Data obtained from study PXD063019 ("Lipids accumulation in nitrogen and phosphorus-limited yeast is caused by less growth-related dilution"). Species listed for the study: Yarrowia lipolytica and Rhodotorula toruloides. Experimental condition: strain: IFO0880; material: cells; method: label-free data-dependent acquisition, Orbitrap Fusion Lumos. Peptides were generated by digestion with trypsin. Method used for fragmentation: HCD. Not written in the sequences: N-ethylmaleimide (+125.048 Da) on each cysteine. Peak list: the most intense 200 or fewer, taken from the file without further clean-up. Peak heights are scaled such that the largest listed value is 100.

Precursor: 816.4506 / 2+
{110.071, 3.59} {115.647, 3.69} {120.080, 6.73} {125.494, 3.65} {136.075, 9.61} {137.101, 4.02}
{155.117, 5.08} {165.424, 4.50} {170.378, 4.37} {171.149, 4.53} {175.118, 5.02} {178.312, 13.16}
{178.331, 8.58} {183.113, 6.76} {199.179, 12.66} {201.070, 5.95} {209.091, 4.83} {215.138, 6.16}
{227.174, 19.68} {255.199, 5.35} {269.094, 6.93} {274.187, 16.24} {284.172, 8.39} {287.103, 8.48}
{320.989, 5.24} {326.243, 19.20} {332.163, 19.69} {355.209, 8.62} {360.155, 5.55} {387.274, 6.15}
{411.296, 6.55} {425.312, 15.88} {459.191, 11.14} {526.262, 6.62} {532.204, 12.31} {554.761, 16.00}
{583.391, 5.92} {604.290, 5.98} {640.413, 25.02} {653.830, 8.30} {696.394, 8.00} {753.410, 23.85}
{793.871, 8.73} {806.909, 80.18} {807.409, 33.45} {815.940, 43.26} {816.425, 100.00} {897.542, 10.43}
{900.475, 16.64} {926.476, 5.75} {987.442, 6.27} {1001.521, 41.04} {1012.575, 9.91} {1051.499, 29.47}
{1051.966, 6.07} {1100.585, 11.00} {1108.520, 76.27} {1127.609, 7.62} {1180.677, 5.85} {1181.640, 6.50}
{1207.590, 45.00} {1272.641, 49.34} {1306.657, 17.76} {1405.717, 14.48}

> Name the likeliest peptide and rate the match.
LIVVVGPCSIHDVR
Assignment confidence: very strong

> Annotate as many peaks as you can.
175.118: y1, 274.187: y2, 1051.499: y8, 526.262: y8^2, 1108.520: y9, 554.761: y9^2, 1207.590: y10, 604.290: y10^2, 1306.657: y11, 653.830: y11^2, 1405.717: y12, 227.174: b2, 326.243: b3, 425.312: b4, 199.179: a2, 411.296: internal-IVVV, 110.071: immonium H